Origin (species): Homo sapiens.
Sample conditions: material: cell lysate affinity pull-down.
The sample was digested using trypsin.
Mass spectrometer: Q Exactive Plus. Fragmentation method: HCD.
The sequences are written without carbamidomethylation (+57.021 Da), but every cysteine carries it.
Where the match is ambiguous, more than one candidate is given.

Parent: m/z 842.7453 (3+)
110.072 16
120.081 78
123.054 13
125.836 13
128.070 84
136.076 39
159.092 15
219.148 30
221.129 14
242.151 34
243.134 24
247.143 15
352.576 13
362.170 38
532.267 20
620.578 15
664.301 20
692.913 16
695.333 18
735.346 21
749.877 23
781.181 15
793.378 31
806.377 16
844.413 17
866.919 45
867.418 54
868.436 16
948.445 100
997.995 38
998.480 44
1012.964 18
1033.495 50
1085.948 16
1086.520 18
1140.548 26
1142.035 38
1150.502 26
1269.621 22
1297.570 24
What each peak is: 793.378 y13^2; 866.919 y14^2 +F; 948.445 y15^2 +Y; 997.995 y16^2 +V; 1033.495 y17^2 +A; 1140.548 y19^2 +DV; 247.143 b2 +FV; 362.170 b3 +D; 532.267 b5 +VA; 219.148 a2; 120.081 imm. F; 136.076 imm. Y; 159.092 imm. W; 867.418 y14^2 M+1
Candidate peptides:
  FVDVAVYFSPEEWGCLRPAQR 90%
Modifications: only the fixed ones
Chemical formula: C116H168N30O32S
Monoisotopic mass: 2525.2162 Da
Precursor error: -0.8 ppm
Cleavages seen: 7 of 20
From protein: Zinc finger protein 689 (ZNF689, Q96CS4)